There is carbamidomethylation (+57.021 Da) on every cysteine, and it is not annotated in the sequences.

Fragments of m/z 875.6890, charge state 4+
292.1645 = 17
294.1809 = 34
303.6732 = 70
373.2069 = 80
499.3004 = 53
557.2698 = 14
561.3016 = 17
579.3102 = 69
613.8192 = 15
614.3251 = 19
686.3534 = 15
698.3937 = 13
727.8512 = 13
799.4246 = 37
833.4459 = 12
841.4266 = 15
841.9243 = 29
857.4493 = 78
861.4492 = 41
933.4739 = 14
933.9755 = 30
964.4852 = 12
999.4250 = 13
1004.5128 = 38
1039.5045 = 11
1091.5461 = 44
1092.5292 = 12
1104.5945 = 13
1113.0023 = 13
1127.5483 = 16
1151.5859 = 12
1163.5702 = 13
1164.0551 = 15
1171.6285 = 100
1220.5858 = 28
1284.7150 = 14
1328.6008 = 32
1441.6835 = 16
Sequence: RLSGGGAVYHDLNNLNYTIISNKADEGAFDFK
Confidence: probable
PTMs: none
Molecular formula: C155H235N43O50
Calculated monoisotopic mass: 3498.7168 Da
Mass error: +2.9 ppm
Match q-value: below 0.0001
Taxon: Streptococcus mutans
Observed mass: 3498.727 Da
Peak annotations:
mz,ion
294.1809,y2
557.2698,b11^2
613.8192,b12^2
614.3251,b12^2 iso1
698.3937,b8
727.8512,b14^2
841.4266,b16^2
841.9243,b16^2 iso1
861.4492,b9
964.4852,b18-H2O^2
999.4250,y9
1127.5483,y10
1328.6008,y12
1441.6835,y13

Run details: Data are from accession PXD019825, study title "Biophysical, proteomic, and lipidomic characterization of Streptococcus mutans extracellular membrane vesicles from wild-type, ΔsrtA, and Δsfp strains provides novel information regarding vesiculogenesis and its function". organism=Streptococcus mutans serotype C. Sample details: material: cytoplasmic membrane; medium: Terleckyj defined medium; genotype: wild type. Digested with trypsin. The spectra were recorded on Q Exactive HF.